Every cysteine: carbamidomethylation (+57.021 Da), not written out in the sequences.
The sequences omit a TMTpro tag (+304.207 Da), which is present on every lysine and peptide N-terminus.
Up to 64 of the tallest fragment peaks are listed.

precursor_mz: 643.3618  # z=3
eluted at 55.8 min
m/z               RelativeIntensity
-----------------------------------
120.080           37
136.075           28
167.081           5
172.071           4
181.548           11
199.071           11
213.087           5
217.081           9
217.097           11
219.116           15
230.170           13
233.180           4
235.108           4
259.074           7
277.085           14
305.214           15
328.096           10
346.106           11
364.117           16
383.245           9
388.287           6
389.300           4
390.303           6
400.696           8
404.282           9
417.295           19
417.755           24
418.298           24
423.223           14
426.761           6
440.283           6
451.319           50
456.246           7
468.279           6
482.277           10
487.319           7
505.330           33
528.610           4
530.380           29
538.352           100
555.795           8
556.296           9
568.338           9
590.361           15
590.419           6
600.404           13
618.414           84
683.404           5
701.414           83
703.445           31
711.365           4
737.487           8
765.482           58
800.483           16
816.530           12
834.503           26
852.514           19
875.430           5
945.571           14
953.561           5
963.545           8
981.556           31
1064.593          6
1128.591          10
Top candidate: LSLFSEM[Oxidation]VYSK (high, 99%)
Modifications: oxidation on M7; Chemical formula: C76[13C]14H144N14[15N]4O25S; Calculated monoisotopic mass: 1927.0622 Da; Precursor mass error: +0.7 ppm; Bonds covered: 10 of 10; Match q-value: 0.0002; Protein: DmX-like protein 1 (Dmxl1, Q6PNC0); Position in protein: 941-951; Species: Mus musculus
Fragment matches: 120.080 (imm(F)), 136.075 (imm(Y)), 199.071 (int. SE-H2O), 217.081 (int. SE), 217.097 (int. FS-H2O), 235.108 (int. FS), 259.074 (int. EM[Oxidation]-H2O), 277.085 (int. EM[Oxidation]), 305.214 (tag ion), 346.106 (int. SEM[Oxidation]-H2O), 364.117 (int. SEM[Oxidation]), 390.303 (a(1)), 418.298 (b(1)), 451.319 (y(1)), 487.319 (b(2)-H2O), 505.330 (b(2)), 538.352 (y(2)), 590.419 (a(3)), 600.404 (b(3)-H2O), 618.414 (b(3)), 683.404 (y(3)-H2O), 701.414 (y(3)), 737.487 (a(4)), 765.482 (b(4)), 800.483 (y(4)), 834.503 (b(5)-H2O), 852.514 (b(5)), 953.561 (a(6)), 963.545 (b(6)-H2O), 981.556 (b(6)), 1064.593 (b(7)-CH4SO), 1128.591 (b(7))

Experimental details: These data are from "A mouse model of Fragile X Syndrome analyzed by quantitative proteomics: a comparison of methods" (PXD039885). Source organism: Mus musculus. Sample details: material: cerebellum; tmt mix: wild type and Fmr1 knockout. Digestion protease: trypsin. Precursors were fragmented using HCD; instrument: Orbitrap Eclipse.